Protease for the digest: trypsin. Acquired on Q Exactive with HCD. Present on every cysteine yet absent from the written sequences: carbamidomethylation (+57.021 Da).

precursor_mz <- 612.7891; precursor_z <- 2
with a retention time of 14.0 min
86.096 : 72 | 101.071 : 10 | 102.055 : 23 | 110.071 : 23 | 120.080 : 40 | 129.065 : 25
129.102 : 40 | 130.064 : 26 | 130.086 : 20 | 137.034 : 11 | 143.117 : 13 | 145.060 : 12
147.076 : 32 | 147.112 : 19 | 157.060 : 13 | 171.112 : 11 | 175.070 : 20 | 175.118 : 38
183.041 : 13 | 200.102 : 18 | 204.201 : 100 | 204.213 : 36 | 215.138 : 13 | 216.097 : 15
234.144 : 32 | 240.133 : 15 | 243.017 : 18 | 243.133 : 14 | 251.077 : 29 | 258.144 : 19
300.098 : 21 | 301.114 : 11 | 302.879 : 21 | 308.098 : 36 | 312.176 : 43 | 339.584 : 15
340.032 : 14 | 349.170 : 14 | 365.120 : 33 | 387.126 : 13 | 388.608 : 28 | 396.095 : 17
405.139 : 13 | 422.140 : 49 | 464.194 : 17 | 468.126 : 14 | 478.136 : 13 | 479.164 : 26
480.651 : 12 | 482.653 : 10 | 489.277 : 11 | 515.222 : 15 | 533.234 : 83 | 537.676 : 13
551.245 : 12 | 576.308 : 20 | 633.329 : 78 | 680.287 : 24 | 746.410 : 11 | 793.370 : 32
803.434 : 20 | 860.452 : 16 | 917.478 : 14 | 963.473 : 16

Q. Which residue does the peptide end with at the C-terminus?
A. Lysine, written K.

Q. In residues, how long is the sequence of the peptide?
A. It has 11 residues.

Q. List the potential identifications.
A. SSSGLLEW(+15.99)DSK
Certainty: 90%

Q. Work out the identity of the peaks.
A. 86.096 -> Imm-L/I, 102.055 -> Imm-E, 129.102 -> y(1)-H2O, 130.086 -> y(1)-NH3, 147.076 -> a(2), 147.112 -> y(1), 157.060 -> b(2)-H2O, 175.070 -> b(2), 234.144 -> y(2), 240.133 -> int(SGL-H2O), 258.144 -> int(SGL), 301.114 -> b(4)-H2O, 349.170 -> y(3), 387.126 -> int(W(+15.99)DS-H2O), 405.139 -> int(W(+15.99)DS), 533.234 -> y(4)-H2O, 551.245 -> y(4), 680.287 -> y(5), 793.370 -> y(6), 963.473 -> y(8)

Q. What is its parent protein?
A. Heterogeneous nuclear ribonucleoprotein L (Hnrnpl, Q8R081), residues 539 to 549.